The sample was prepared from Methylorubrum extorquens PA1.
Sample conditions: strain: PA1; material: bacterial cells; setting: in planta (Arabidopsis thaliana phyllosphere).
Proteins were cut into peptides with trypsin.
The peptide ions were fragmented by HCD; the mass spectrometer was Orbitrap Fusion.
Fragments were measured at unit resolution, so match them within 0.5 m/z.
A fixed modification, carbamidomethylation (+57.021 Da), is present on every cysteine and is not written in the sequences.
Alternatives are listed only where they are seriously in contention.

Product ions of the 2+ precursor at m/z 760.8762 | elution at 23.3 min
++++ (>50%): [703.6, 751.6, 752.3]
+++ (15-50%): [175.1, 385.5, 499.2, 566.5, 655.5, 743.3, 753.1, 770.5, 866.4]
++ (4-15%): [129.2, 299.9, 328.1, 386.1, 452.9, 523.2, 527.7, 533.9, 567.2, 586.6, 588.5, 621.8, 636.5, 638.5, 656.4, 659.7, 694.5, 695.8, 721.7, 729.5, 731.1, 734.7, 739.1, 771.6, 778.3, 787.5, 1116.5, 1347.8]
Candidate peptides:
1. DSGKTFDDRPNIR - 99%
PTMs: none
Chemical formula: C63H101N21O23
Calculated monoisotopic mass: 1519.7379 Da
Backbone bonds with an ion: 7 of 12
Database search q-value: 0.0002
Order not fixed by the main ion series: G3-K4, T5-F6, P10-R13
Fragment annotation:
499.2	y(4)
655.5	y(5)
770.5	y(6)
386.1	y(6)²⁺
567.2	y(9)²⁺
659.7	y(11)²⁺
703.6	y(12)²⁺
636.5	b(6)
866.4	b(8)
638.5	y(5)-NH3
1116.5	y(9)-NH3
694.5	y(12)-H2O²⁺
175.1	y(1) or a(2)
752.3	prec-H2O²⁺
656.4	y(5)+i
771.6	y(6)+i